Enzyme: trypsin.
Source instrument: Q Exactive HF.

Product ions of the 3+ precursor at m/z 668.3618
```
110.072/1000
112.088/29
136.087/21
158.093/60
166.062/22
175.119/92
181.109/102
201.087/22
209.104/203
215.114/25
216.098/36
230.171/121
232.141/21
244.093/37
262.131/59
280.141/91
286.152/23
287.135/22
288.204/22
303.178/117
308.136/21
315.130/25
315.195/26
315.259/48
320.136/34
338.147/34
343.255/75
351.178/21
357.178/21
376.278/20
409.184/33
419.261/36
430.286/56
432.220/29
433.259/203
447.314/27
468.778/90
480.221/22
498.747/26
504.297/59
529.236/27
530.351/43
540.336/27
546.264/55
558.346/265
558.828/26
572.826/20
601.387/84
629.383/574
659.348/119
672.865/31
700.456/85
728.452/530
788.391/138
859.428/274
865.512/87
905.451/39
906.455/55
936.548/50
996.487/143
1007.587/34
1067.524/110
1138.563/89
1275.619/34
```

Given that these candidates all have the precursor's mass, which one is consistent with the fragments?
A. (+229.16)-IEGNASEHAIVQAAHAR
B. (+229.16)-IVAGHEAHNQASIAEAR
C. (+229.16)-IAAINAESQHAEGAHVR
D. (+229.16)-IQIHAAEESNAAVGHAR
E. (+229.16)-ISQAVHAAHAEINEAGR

Candidate E.

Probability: 99%
Annotation:
175.119 → y1
232.141 → y2
303.178 → y3
432.220 → y4
546.264 → y5
659.348 → y6
788.391 → y7
859.428 → y8
996.487 → y9
498.747 → y9²⁺
1067.524 → y10
1138.563 → y11
1275.619 → y12
343.255 → b1
430.286 → b2
558.346 → b3
629.383 → b4
728.452 → b5
865.512 → b6
433.259 → b6²⁺
936.548 → b7
468.778 → b7²⁺
1007.587 → b8
504.297 → b8²⁺
572.826 → b9²⁺
672.865 → b11²⁺
158.093 → y1-NH3
215.114 → y2-NH3
286.152 → y3-NH3
529.236 → y5-NH3
540.336 → b3-H2O
315.259 → a1
530.351 → a3
601.387 → a4
700.456 → a5
181.109 → internal HA-CO
201.087 → internal AE
209.104 → internal HA
216.098 → internal SQ
244.093 → internal NE
280.141 → internal HAA
287.135 → internal SQA
315.130 → internal NEA
320.136 → internal HAE-H2O
338.147 → internal HAE
351.178 → internal AAHA
357.178 → internal EIN
409.184 → internal AHAE
110.072 → imm(H)
112.088 → imm(R-NH3)
230.171 → tag ion